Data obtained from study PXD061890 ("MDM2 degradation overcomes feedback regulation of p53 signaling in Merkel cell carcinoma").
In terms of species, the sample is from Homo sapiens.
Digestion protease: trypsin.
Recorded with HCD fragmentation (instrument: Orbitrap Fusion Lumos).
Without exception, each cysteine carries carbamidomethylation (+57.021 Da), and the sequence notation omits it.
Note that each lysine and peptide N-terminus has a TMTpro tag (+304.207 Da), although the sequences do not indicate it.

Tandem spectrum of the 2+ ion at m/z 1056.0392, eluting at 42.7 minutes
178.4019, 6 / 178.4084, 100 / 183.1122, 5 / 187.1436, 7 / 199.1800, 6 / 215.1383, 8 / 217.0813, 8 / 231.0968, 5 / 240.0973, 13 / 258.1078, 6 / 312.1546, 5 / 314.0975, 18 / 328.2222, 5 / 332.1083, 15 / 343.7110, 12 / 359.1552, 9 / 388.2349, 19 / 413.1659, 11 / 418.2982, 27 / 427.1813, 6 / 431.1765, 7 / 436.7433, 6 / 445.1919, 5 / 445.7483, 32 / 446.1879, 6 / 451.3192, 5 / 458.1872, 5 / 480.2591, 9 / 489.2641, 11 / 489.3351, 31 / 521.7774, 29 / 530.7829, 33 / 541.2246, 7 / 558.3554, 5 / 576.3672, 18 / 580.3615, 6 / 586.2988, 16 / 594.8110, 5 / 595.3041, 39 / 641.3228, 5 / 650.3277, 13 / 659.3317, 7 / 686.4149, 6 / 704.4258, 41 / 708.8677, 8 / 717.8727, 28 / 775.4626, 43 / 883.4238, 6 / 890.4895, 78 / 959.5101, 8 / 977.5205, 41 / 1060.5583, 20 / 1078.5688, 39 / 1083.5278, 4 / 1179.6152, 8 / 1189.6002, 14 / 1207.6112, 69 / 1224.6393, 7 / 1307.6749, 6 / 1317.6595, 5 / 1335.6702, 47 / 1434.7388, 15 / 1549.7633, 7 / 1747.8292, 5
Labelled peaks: y2-H2O at 215.1383, int(DT) at 217.0813, int(TE) at 231.0968, int(EQ-H2O) at 240.0973, int(EQ) at 258.1078, int(DDT-H2O) at 314.0975, y3-H2O at 328.2222, int(DDT) at 332.1083, int(TEQ) at 359.1552, b1 at 418.2982, int(VDDT) at 431.1765, int(DDTI) at 445.1919, int(STEQ) at 446.1879, int(QVDD) at 458.1872, b2 at 489.3351, b3-H2O at 558.3554, b3 at 576.3672, b4-H2O at 686.4149, b4 at 704.4258, b5 at 775.4626, b6 at 890.4895, b7-H2O at 959.5101, b7 at 977.5205, b8-H2O at 1060.5583, b8 at 1078.5688, a9 at 1179.6152, b9-H2O at 1189.6002, b9 at 1207.6112, a10 at 1307.6749, b10-H2O at 1317.6595, b10 at 1335.6702, b11 at 1434.7388, b12 at 1549.7633, b14-H2O at 1747.8292
Likeliest peptide: LASQADSTEQVDDTILT
Confidence in the match: secure
Also possible: none in contention
Mods: only the fixed ones
Formula: C82[13C]7H148N20[15N]2O36
Monoisotopic mass: 2110.0602 Da
Share of listed intensity explained: 59%
Cleavages seen: 12 of 16
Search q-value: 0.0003
Species: Homo sapiens
Observed mass: 2110.064 Da
Residues the ladder does not order: D13-T17